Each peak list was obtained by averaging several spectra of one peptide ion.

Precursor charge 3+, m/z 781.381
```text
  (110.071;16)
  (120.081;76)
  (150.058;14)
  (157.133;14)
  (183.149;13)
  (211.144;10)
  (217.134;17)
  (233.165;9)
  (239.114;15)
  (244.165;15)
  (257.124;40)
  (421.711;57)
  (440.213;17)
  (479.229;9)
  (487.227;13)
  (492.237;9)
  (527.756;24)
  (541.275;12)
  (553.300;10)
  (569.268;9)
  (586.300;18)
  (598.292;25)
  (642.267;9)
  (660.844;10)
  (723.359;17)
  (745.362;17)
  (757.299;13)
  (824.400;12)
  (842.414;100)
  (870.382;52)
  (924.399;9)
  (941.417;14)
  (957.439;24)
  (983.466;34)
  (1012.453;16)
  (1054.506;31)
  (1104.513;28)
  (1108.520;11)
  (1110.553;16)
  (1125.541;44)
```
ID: IPDNISDDLAAIFDPFGNAVHT
Est. probability: 99%
Other candidates: none
Chemical formula: C105H156N26O35
Calculated monoisotopic mass: 2341.1226 Da
Intensity explained: 77%
Backbone bonds with an ion: 14 of 21
Protein match: L-threonine 3-dehydrogenase (tdh, P07913)
Protein's organism: Escherichia coli
Residues whose order the peaks leave open: I1-P2, D3-N4, S6-D8, N18-V20, H21-T22
Labelled peaks: 110.071 Imm-H; 120.081 Imm-F; 183.149 a2; 211.144 b2; 239.114 y2-H2O; 257.124 y2; 421.711 y8²⁺; 440.213 b4; 479.229 y9²⁺; 487.227 internal PFGNA; 541.275 y5; 553.300 b5; 586.300 internal PFGNAV; 598.292 y6; 642.267 internal PDNISD; 745.362 y7; 824.400 y8-H2O; 842.414 y8; 870.382 b8; 957.439 y9; 983.466 b9; 1054.506 b10; 1104.513 y10; 1108.520 b11-NH3; 1125.541 b11

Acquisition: The sample originates from Escherichia coli. Dissociation method: HCD.